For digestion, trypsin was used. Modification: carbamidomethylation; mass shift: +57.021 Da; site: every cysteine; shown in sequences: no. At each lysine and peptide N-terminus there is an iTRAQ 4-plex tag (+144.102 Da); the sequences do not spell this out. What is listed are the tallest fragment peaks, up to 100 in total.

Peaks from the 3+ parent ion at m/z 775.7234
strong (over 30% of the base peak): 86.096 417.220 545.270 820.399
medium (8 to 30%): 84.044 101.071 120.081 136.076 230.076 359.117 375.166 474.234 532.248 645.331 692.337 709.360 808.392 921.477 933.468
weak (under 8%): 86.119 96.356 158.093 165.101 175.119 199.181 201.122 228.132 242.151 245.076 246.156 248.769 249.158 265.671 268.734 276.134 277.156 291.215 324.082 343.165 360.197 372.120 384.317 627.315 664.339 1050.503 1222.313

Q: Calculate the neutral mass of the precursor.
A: Multiplying (m/z − 1.00728) by 3 gives a neutral mass of 2324.148 Da.

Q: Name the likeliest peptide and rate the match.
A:
- DDVAFQIINDELYLDGNAR | 0.99

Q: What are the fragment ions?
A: y1 at 175.119; y2 at 246.156; y3 at 360.197; y4 at 417.220; y5 at 532.248; y6 at 645.331; y7 at 808.392; y8 at 921.477; b2 at 375.166; b3 at 474.234; b4 at 545.270; b5 at 692.337; b6 at 820.399; b7 at 933.468; y1-NH3 at 158.093; y6-H2O at 627.315; a5 at 664.339; internal IN at 228.132; internal ND at 230.076; internal QI at 242.151; internal DE at 245.076; internal LY-CO at 249.158; internal FQ at 276.134; internal LY at 277.156; internal NDE at 359.117; immonium E-H2O at 84.044; immonium L/I at 86.096; immonium Q at 101.071; immonium F at 120.081; immonium Y at 136.076

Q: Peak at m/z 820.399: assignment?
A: Ion b6 is the peak at m/z 820.399: the first 6 residues (DDVAFQ), charge 1+.